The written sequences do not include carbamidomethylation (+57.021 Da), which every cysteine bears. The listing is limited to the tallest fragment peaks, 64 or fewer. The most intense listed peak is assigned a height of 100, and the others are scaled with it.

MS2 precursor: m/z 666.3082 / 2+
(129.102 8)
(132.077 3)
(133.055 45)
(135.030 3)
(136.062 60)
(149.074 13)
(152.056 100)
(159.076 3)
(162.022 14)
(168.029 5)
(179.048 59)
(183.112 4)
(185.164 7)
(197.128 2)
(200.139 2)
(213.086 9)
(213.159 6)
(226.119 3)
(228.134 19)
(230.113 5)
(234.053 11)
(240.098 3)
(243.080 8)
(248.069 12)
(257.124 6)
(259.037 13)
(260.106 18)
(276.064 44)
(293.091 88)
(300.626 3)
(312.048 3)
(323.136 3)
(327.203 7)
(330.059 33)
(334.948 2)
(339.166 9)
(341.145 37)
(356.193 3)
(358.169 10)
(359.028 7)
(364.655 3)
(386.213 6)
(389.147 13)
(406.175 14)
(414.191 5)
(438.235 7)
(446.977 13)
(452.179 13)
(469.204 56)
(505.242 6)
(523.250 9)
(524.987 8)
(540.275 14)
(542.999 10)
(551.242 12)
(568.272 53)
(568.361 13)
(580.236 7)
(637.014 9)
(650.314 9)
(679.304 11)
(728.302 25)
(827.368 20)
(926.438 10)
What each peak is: y1 +C (179.048), y2 +N (293.091), y3 +I (406.175), y4 +V (505.242), b2 +MQ (260.106), b6 (728.302), b7 +V (827.368), b8 +V (926.438), y2-17 (276.064), y3-17 (389.147), b2-17 (243.080), internal-QVV (327.203), internal-QPD (341.145), internal-QQV (356.193), internal-QPDQ (469.204), internal-PDQQV (568.272)
Best match: MQPDQQVVINC
Posterior probability: 0.99
Modifications: only the fixed ones
Explained intensity: 44%
Backbone bonds with an ion: 6 of 10
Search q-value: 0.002
Protein's organism: Homo sapiens
Observed mass: 1330.602 Da
Cleavage: one end was not made by the enzyme

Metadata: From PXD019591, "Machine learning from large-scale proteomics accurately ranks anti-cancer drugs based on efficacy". Species: Homo sapiens. Conditions of this sample: material: cancer cell line. Peptides were produced with trypsin as the protease. MS instrument: Q Exactive Plus.